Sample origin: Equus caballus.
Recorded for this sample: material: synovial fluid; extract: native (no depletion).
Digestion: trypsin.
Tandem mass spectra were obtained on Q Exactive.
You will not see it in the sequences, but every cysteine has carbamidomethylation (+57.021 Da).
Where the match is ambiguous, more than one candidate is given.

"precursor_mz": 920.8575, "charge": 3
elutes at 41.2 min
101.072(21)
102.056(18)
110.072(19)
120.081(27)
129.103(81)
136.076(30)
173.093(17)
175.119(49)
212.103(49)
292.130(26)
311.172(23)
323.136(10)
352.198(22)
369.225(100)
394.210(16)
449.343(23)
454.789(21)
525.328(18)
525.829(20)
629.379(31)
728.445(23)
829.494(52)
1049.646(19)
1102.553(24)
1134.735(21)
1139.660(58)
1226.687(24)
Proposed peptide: KVEVRPQVLIQDESPNVTVFIPPR [fairly confident]
PTMs: none; Chemical formula: C125H206N34O36; Share of listed intensity explained: 66%; Backbone bonds with an ion: 8 of 23; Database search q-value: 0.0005; Source protein: Ig mu chain C region (IGHM, A0A3Q2H908); Species: Equus caballus; Neutral mass: 2759.551 Da
Fragment annotation: Q immonium 101.072; E immonium 102.056; F immonium 120.081; y1 175.119; internal PN 212.103; internal PNV 311.172; y3-NH3 352.198; y3 369.225; b9²⁺ 525.328; b9²⁺ isotope 525.829; y5 629.379; y6 728.445; y7 829.494; b9 1049.646; y10 1139.660; y11 1226.687